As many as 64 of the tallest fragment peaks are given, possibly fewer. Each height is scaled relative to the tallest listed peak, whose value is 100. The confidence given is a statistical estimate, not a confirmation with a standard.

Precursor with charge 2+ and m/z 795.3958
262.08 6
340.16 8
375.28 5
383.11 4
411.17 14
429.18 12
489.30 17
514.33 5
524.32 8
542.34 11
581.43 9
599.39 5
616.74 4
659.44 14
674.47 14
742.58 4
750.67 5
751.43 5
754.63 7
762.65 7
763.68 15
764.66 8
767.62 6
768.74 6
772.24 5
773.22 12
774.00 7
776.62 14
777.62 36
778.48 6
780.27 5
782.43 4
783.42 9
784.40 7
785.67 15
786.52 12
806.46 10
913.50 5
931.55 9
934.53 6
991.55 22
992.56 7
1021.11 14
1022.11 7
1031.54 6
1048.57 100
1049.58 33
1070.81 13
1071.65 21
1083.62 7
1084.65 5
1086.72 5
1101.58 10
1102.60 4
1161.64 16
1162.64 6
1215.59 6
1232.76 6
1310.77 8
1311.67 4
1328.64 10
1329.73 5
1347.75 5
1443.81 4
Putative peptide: EIDALGGQM[Oxidation]GLNIDK
Certainty: 0.99
Monoisotopic mass: 1588.7767 Da
Precursor mass error: +0.2 ppm
Protein: tRNA uridine 5-carboxymethylaminomethyl modification enzyme MnmG (mnmG, Q181S8)
Location: 64-78
Taxon: Clostridioides difficile
Measured neutral mass: 1588.777 Da
Order not fixed by the main ion series: E1-I2, G10-L11, D14-K15
Fragment assignments:
262.08 6 y(2)
340.16 8 b(3)-H2O
375.28 5 y(3)
383.11 4 ?
411.17 14 b(4)-H2O
429.18 12 b(4)
489.30 17 y(4)
514.33 5 a(5)
524.32 8 b(5)-H2O
542.34 11 b(5)
581.43 9 b(6)-H2O or y(11)++
599.39 5 b(6)
616.74 4 ?
659.44 14 y(6)
674.47 14 y(13)++
742.58 4 ?
750.67 5 ?
751.43 5 ?
754.63 7 ?
762.65 7 ?
763.68 15 ?
764.66 8 ?
767.62 6 ?
768.74 6 ?
772.24 5 ?
773.22 12 ?
774.00 7 ?
776.62 14 ?
777.62 36 ?
778.48 6 ?
780.27 5 ?
782.43 4 ?
783.42 9 ?
784.40 7 b(8)
785.67 15 ?
786.52 12 ?
806.46 10 y(7)
913.50 5 b(9)-H2O
931.55 9 b(9)
934.53 6 y(8)
991.55 22 y(9)
992.56 7 y(9) M+1
1021.11 14 ?
1022.11 7 ?
1031.54 6 y(10)-NH3
1048.57 100 y(10)
1049.58 33 y(10) M+1
1070.81 13 ?
1071.65 21 ?
1083.62 7 b(11)-H2O
1084.65 5 ?
1086.72 5 ?
1101.58 10 b(11)
1102.60 4 b(11) M+1
1161.64 16 y(11)
1162.64 6 y(11) M+1
1215.59 6 b(12)
1232.76 6 y(12)
1310.77 8 b(13)-H2O
1311.67 4 ?
1328.64 10 b(13)
1329.73 5 ?
1347.75 5 y(13)
1443.81 4 ?

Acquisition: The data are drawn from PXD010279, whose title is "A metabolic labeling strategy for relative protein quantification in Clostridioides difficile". Source organism: Clostridioides difficile 630. Recorded for this sample: strain: 630Δerm; material: cells; extract: cytosolic protein fraction; medium: brain heart infusion (BHI) complex medium; time: early stationary phase; internal standard: 15N-labelled cells grown on 15N-CDCM. Protein digestion was performed with trypsin. Acquisition details: instrument LTQ Orbitrap Velos, fragmentation CID. Fragment tolerance: 0.5 m/z.